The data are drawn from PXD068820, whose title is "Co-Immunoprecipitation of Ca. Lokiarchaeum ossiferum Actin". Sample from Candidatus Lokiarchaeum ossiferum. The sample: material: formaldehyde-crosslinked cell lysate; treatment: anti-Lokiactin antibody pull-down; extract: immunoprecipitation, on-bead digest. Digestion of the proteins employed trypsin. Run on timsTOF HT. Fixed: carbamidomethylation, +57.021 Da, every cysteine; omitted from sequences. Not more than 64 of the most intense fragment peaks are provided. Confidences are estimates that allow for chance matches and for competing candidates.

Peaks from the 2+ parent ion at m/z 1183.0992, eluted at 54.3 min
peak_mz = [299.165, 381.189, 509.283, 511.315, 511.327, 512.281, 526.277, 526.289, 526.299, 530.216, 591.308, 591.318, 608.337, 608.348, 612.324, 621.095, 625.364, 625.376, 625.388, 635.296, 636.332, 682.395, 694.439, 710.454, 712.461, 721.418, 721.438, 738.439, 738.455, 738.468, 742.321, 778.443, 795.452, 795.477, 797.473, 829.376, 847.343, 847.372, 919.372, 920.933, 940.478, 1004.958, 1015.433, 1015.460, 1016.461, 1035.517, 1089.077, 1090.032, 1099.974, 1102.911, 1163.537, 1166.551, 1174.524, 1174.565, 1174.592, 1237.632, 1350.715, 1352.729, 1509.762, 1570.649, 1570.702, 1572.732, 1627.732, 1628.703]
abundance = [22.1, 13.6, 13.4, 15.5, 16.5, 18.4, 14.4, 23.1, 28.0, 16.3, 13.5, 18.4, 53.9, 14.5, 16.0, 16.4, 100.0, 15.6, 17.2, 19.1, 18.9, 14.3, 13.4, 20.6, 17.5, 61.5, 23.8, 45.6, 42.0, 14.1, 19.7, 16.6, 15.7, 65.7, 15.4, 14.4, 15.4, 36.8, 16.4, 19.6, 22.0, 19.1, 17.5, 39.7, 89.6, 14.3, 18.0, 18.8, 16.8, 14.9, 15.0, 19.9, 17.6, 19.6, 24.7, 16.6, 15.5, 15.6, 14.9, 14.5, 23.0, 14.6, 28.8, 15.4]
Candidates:
1. ANIINVIGPETDIPAPDMNTGGR, 90%
Modifications: none; Formula: C100H165N29O35S; Calculated mass: 2364.1744 Da; Bonds covered: 8 of 22; From protein: Glutamate dehydrogenase (NEF87_004432, A0ABY6HZ48); Organism: Candidatus Lokiarchaeum; Precursor neutral mass: 2364.184 Da; Specificity: one end was not made by the enzyme; Order taken from the database: A1-N5, P9-D12, P14-A15, P16-D17, M18-R23
What each peak is: y6 (635.296) | y8 (847.372) | y10 (1015.460) | y15 (1570.702) | y16 (1627.732) | b5 (526.299) | b6 (625.364) | b7 (738.455) | b8 (795.477) | b12 (1237.632) | b13 (1350.715) | y8-H2O (829.376) | b6-NH3 (608.337) | b7-NH3 (721.418) | b8-NH3 (778.443) | a7 (710.454) | precursor-NH3²⁺ (1174.592)